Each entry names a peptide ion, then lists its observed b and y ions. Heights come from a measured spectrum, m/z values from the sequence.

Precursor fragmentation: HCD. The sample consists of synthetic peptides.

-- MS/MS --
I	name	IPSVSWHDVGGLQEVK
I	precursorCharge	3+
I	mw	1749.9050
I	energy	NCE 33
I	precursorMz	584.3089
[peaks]
(770.891,100) (y14²⁺)
(730.409,86) (y7)
(944.505,78) (y9)
(819.418,55) (y15²⁺)
(1081.564,53) (y10)
(829.478,51) (y8)
(147.113,49) (y1)
(541.285,45) (y10²⁺)
(727.375,42) (y13²⁺)
(246.181,40) (y2)
(677.841,39) (y12²⁺)
(211.144,19) (b2)
(634.325,18) (y11²⁺)
(568.280,15) (b11²⁺)
(298.176,13) (b3)
(673.388,13) (y6)
(1354.675,13) (y12)
(503.282,11) (y4)
(1135.553,11) (b11)
(461.725,10) (b8²⁺)
(1267.643,10) (y11)
(511.259,6) (b9²⁺)

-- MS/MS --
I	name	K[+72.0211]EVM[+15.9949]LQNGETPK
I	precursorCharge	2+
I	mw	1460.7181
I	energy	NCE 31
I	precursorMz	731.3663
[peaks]
(244.166,100) (y2)
(330.166,83) (b2)
(429.234,58) (b3)
(886.463,39) (y8)
(773.379,34) (y7)
(1132.567,32) (y10)
(645.320,29) (y6)
(345.213,26) (y3)
(1033.498,25) (y9)
(147.113,18) (y1)
(1261.609,18) (y11)
(531.277,14) (y5)
(576.270,11) (b4)
(387.193,6) (y7²⁺)
(817.412,5) (b6)
(466.231,4) (b7²⁺)
(609.787,3) (b10²⁺)
(658.314,3) (b11²⁺)
(931.455,3) (b7)
(517.253,3) (y9²⁺)
(1117.519,2) (b9)
(559.263,1) (b9²⁺)
(409.210,1) (b6²⁺)
(988.477,1) (b8)
(494.742,1) (b8²⁺)
(1218.567,1) (b10)

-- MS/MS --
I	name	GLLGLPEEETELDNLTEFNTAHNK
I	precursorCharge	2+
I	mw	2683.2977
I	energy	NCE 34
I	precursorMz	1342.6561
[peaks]
(341.218,100) (b4)
(398.215,36) (y3)
(171.113,28) (b2)
(1061.501,25) (y9)
(261.156,23) (y2)
(1288.628,21) (y11)
(570.299,20) (y5)
(684.342,20) (y6)
(831.411,20) (y7)
(454.302,18) (b5)
(1403.655,18) (y12)
(1174.585,16) (y10)
(284.197,15) (b3)
(960.453,15) (y8)
(1516.739,15) (y13)
(469.252,15) (y4)
(147.113,7) (y1)

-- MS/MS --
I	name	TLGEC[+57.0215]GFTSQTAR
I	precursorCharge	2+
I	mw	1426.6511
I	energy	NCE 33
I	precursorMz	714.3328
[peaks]
(1213.527,100) (y11)
(867.432,67) (y8)
(1027.463,66) (y9)
(663.342,44) (y6)
(215.139,26) (b2)
(810.410,23) (y7)
(562.294,22) (y5)
(272.160,14) (b3)
(1156.505,13) (y10)
(175.119,9) (y1)
(347.204,8) (y3)
(475.262,7) (y4)
(514.235,6) (y9²⁺)
(401.203,5) (b4)
(246.156,4) (y2)
(1326.611,2) (y12)
(663.809,1) (y12²⁺)
(561.234,1) (b5)
(578.756,1) (y10²⁺)
(618.255,1) (b6)
(765.324,1) (b7)

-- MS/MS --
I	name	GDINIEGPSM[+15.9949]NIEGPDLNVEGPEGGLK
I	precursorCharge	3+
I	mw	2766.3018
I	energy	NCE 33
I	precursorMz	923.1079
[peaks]
(657.357,100) (y7)
(786.399,94) (y8)
(999.511,84) (y10)
(147.113,52) (y1)
(796.384,40) (b8)
(1381.696,40) (y14)
(329.182,39) (y7²⁺)
(286.140,35) (b3)
(885.468,34) (y9)
(1324.674,31) (y13)
(513.267,29) (b5)
(400.183,26) (b4)
(374.240,26) (y4)
(173.056,21) (b2)

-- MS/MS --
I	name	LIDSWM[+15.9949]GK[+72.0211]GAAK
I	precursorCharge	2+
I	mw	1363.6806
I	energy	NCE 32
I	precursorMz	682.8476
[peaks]
(147.113,100) (y1)
(1138.520,27) (y10)
(429.234,26) (b4)
(603.346,23) (y6)
(227.175,20) (b2)
(750.381,20) (y7)
(1023.493,19) (y9)
(346.208,16) (y4)
(574.276,15) (b10²⁺)
(615.314,12) (b5)
(936.461,11) (y8)
(762.349,8) (b6)
(289.187,7) (y3)
(218.150,7) (y2)
(1076.508,5) (b9)
(626.306,3) (y11²⁺)
(342.202,3) (b3)

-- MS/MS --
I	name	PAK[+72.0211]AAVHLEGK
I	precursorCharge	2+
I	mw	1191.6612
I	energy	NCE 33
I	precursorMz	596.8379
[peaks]
(824.462,100) (y8)
(1024.579,94) (y9)
(369.213,84) (b3)
(1095.616,73) (y10)
(583.320,63) (y5)
(753.425,60) (y7)
(204.134,55) (y2)
(374.211,51) (b7²⁺)
(169.097,49) (b2)
(511.287,35) (b5)
(333.177,35) (y3)
(747.415,32) (b7)
(440.250,31) (b4)
(610.356,31) (b6)
(512.793,31) (y9²⁺)
(446.261,30) (y4)
(147.113,30) (y1)
(495.274,28) (b9²⁺)
(548.311,26) (y10²⁺)
(682.388,26) (y6)
(989.541,25) (b9)
(860.499,14) (b8)
(430.753,9) (b8²⁺)
(523.785,7) (b10²⁺)